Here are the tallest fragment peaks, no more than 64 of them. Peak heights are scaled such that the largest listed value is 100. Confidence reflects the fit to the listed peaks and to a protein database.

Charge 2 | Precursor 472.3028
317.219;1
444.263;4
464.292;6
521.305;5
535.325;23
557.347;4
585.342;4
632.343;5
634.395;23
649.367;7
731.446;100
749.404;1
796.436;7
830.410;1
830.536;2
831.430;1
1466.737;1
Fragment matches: {"y3 +GIK": 317.219, "y4 +F": 464.292, "y5 +A": 535.325, "y6 +V": 634.395, "y7 +P": 731.446, "PVAFGI internal": 585.342}
Rank 1: LVPVAFGIK
Confidence: very high
Mods: none
Molecular formula: C47H78N10O10
Calculated mass: 942.5902 Da
Bond coverage: 5 of 8
Neutral mass: 942.591 Da

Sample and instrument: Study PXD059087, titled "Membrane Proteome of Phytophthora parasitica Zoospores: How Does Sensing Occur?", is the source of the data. Organism(s): Phytophthora nicotianae. Recorded for this sample: material: zoospore flagella membrane fraction; time: zoospore stage; medium: V8 liquid medium, then 2% water agar for 7 days, zoospores released in water; extract: membrane-enriched (Mem-PER), SDS-PAGE gel band in-gel tryptic digest. Peptides were produced with trypsin as the protease. Measured on timsTOF Pro.